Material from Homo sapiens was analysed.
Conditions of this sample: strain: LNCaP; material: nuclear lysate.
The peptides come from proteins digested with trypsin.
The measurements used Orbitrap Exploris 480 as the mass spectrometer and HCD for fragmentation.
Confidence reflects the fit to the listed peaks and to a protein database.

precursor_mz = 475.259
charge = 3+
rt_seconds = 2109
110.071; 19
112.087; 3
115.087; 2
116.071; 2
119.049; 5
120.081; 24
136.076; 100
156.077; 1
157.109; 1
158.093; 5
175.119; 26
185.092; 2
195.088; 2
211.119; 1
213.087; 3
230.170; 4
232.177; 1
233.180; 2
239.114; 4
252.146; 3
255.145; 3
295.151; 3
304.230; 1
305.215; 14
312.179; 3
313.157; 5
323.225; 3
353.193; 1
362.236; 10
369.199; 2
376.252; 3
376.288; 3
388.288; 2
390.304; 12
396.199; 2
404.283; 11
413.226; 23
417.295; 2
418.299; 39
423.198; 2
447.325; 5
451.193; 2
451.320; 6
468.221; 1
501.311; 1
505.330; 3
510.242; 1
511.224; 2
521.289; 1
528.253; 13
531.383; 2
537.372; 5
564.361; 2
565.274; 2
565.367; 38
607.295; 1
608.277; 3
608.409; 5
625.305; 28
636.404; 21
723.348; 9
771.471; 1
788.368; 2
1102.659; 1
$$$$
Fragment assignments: immonium H at 110.071 | immonium R-NH3 at 112.087 | immonium F at 120.081 | immonium Y at 136.076 | y1-H2O at 157.109 | y1-NH3 at 158.093 | y1 at 175.119 | int(PD-CO) at 185.092 | int(TH-CO) at 211.119 | int(PD) at 213.087 | int(TH) at 239.114 | y2-NH3 at 295.151 | intact tag at 305.215 | y2 at 312.179 | y5^2+ at 313.157 | a1 at 390.304 | y3-NH3 at 396.199 | y3 at 413.226 | b1 at 418.299 | int(PDTH) at 451.193 | y4-H2O at 510.242 | y4-NH3 at 511.224 | y4 at 528.253 | a2 at 537.372 | b2 at 565.367 | y5-H2O at 607.295 | y5-NH3 at 608.277 | a3 at 608.409 | y5 at 625.305 | b3 at 636.404 | y6 at 788.368
First choice: [TMTpro]-LFAYPDTHR (confident)
Mods: a TMTpro tag on the N-terminus
Formula: C60[13C]7H99N15[15N]2O17
Monoisotopic mass: 1422.7580 Da
Intensity explained: 81%
Bond coverage: 8 of 8
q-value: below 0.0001
Order taken from the database: none